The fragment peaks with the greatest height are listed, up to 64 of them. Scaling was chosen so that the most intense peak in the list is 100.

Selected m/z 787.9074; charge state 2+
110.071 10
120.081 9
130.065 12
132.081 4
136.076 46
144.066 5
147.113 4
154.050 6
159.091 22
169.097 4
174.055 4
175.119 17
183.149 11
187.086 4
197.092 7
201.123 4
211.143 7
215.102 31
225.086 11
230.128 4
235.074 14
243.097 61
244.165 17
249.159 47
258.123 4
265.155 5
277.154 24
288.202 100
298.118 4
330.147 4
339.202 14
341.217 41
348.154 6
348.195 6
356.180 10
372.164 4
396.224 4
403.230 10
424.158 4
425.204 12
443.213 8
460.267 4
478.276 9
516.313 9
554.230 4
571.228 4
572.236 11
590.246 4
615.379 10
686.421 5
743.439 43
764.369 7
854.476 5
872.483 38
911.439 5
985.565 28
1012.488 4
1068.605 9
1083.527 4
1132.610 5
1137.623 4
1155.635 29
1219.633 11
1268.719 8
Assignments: 175.119 = y1 +R, 288.202 = y2 +I, 403.230 = y3 +D, 516.313 = y4 +L, 615.379 = y5 +V, 686.421 = y6 +A, 743.439 = y7 +G, 872.483 = y8 +E, 985.565 = y9 +L, 1132.610 = y10 +M[Oxidation], 1219.633 = y11 +S, 243.097 = b2 +[Acetyl]-AE, 356.180 = b3 +I, 443.213 = b4 +S, 590.246 = b5 +M[Oxidation], 854.476 = y8-H2O, 1068.605 = y10-CH4SO, 1155.635 = y11-CH4SO, 1268.719 = y12-CH4SO, 225.086 = b2-H2O, 425.204 = b4-H2O, 572.236 = b5-H2O, 215.102 = a2, 201.123 = internal-IS, 235.074 = internal-SM[Oxidation], 341.217 = internal-GAVL
First choice: [Acetyl]-AEISM[Oxidation]LEGAVLDIR
Confidence: fairly high, 85%
Also possible: anything else, very low, 15%
Theoretical neutral mass: 1573.8022 Da
Precursor error: -1.2 ppm
From protein: Glutathione S-transferase class-mu 26 kDa isozyme (P08515)
Protein positions: 90-103
Stretches of unproven order: A1-E2

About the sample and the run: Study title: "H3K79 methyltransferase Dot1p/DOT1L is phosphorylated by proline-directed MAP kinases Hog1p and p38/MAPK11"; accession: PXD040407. Derived from Saccharomyces cerevisiae. Recorded for this sample: material: purified Dot1p protein (gel band). The protease used was trypsin. The mass spectrometer was Q Exactive HF.